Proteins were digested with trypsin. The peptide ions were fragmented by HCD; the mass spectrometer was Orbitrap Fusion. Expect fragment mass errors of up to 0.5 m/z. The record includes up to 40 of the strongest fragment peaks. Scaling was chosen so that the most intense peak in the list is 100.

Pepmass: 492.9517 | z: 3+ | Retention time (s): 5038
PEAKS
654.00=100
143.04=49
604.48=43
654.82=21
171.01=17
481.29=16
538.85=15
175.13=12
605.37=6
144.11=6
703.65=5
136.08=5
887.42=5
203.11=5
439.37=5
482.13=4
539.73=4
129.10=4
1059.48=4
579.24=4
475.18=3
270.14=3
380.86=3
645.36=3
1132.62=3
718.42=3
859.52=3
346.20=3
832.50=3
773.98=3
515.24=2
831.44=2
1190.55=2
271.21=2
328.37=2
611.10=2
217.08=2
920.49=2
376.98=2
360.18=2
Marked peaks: 175.13 -> y1, 579.24 -> y4, 481.29 -> y7++, 538.85 -> y8++, 604.48 -> y9++, 654.00 -> y10++, 703.65 -> y11++, 171.01 -> b2, 718.42 -> y5-NH3, 831.44 -> y6-NH3, 1190.55 -> y9-NH3, 143.04 -> a2, 136.08 -> imm. Y
Best candidate: AVVMDLLRQYLR - 99%
Modified residues: none | Formula: C66H113N19O17S | Theoretical neutral mass: 1475.8283 Da | Error: +3.4 ppm | Intensity explained: 73% | Cleavages seen: 7 of 11 | Protein: Acetyl-CoA carboxylase 1 (Acaca, Q5SWU9) | Residues: 984-995 | Neutral mass: 1475.833 Da